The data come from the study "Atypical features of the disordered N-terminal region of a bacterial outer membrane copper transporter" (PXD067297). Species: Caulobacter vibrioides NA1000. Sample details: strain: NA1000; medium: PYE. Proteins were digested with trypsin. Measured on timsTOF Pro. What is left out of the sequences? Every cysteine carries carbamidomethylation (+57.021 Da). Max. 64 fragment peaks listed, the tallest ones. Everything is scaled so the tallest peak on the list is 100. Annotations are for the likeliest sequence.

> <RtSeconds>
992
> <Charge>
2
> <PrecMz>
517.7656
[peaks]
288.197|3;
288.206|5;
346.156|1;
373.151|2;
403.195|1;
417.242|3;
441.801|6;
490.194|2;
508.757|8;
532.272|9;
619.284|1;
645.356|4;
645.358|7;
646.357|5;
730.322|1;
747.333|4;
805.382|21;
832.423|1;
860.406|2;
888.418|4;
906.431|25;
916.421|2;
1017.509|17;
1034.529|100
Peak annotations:
ion	m/z
y2 +LR	288.21
y3 +E	417.24
y4 +D	532.27
y5 +L	645.36
y6 +C	805.38
y6^2+	403.20
y7 +T	906.43
b6	747.33
b7 +L	860.41
y7-H2O	888.42
b3-NH3	373.15
a7	832.42
precursor-H2O^2+	508.76
precursor	1034.53
internal TCLD	490.19
Top candidate: KTCLDELR
Certainty: high, 99%
Modifications: only the fixed ones; Molecular formula: C42H75N13O15S; Theoretical neutral mass: 1033.5226 Da; Cleavages seen: 7 of 7; Protein: Stalk cross-band protein StpD (stpD, A0A0H3C9Z9); Residues the ladder does not order: none